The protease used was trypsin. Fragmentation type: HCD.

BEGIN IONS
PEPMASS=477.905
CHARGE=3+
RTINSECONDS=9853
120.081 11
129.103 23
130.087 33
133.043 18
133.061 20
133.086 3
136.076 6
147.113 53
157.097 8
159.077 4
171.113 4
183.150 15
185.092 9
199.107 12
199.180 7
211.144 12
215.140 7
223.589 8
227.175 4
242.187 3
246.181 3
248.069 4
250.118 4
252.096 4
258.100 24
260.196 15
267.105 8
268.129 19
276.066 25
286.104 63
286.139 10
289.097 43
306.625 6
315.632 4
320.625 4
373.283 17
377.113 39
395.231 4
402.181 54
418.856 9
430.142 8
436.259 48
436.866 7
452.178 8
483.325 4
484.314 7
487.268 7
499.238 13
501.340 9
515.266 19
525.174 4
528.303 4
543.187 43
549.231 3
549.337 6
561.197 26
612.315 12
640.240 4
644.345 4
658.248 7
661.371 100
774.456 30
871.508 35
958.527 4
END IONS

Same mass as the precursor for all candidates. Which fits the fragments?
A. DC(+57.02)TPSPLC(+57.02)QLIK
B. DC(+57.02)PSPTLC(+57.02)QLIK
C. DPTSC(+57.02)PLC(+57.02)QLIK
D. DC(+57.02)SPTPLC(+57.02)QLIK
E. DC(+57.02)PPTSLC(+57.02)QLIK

A (DC(+57.02)TPSPLC(+57.02)QLIK). Totals of matched b and y ions: 13 for A, 8 for B, 10 for C, 11 for D and 8 for E.

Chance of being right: 0.99
Fragment assignments: 661.371 = y5, 402.181 = int(LC(+57.02)Q), 147.113 = y1, 436.259 = y7²⁺, 289.097 = int(C(+57.02)Q), 543.187 = b5-H2O, 377.113 = b3, 871.508 = y7, 130.087 = y1-NH3, 774.456 = y6, 561.197 = b5, 276.066 = b2, 129.103 = y1-H2O, 268.129 = int(TPS-H2O), 515.266 = int(LC(+57.02)QL), 133.043 = imm(C(cam)), 373.283 = y3, 260.196 = y2, 183.150 = int(PL-CO), 499.238 = int(PLC(+57.02)Q), 612.315 = int(PLC(+57.02)QL), 211.144 = int(PL), 199.107 = int(TP), 286.139 = int(TPS), 185.092 = int(PS), 501.340 = y4, 157.097 = int(PS-CO), 484.314 = y4-NH3, 199.180 = int(LI-CO), 658.248 = b6, 528.303 = y9²⁺, 640.240 = b6-H2O, 395.231 = int(PSPL), 644.345 = y5-NH3, 248.069 = a2, 171.113 = int(TP-CO), 227.175 = int(LI), 242.187 = y2-H2O